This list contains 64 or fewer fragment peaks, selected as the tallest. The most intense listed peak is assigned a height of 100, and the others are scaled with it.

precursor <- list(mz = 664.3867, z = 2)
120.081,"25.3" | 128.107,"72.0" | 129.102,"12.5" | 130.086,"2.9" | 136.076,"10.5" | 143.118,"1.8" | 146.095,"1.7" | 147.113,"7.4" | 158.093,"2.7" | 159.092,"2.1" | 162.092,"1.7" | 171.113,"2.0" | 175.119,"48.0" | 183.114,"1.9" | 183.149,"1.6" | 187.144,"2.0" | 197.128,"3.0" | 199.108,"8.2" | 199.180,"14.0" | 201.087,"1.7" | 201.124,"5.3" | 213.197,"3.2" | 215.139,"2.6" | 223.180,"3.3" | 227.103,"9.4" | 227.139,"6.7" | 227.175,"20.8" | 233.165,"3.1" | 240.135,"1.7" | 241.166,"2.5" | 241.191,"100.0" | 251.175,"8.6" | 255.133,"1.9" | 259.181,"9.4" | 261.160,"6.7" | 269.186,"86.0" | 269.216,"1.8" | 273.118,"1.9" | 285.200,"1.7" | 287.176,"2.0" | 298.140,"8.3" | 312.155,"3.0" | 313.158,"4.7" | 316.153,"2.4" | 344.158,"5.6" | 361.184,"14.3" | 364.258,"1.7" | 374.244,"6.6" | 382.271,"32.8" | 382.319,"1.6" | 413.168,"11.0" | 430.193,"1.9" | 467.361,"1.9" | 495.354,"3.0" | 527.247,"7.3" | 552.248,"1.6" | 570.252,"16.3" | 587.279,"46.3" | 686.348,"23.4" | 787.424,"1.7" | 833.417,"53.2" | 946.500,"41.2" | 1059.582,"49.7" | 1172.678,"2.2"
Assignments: 120.081 -> immonium F, 128.107 -> a(1), 158.093 -> y(1)-NH3, 175.119 -> y(1), 197.128 -> internal VP, 199.108 -> internal PE-CO, 199.180 -> internal IL-CO, 201.087 -> internal EA, 227.103 -> internal PE, 227.175 -> internal IL, 233.165 -> internal LF-CO, 241.191 -> a(2), 251.175 -> b(2)-H2O, 261.160 -> internal LF, 269.186 -> b(2), 273.118 -> y(2)-NH3, 298.140 -> internal PEA, 344.158 -> y(3)-NH3, 361.184 -> y(3), 364.258 -> b(3)-H2O, 374.244 -> internal LLF, 382.271 -> b(3), 413.168 -> internal PEAD, 467.361 -> a(4), 495.354 -> b(4), 570.252 -> y(5)-NH3, 587.279 -> y(5), 686.348 -> y(6), 833.417 -> y(7), 946.500 -> y(8), 1059.582 -> y(9), 1172.678 -> y(10)
Candidate sequences: {"(+42.01)-LILLFVPEADR": "medium"}
Observed mass: 1326.759 Da

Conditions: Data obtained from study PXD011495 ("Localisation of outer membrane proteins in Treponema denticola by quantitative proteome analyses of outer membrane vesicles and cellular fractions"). Sample species: Treponema denticola ATCC 35405. Experimental condition: strain: ATCC 35405. Proteolysis: trypsin. MS instrument: Q Exactive | fragmentation: HCD.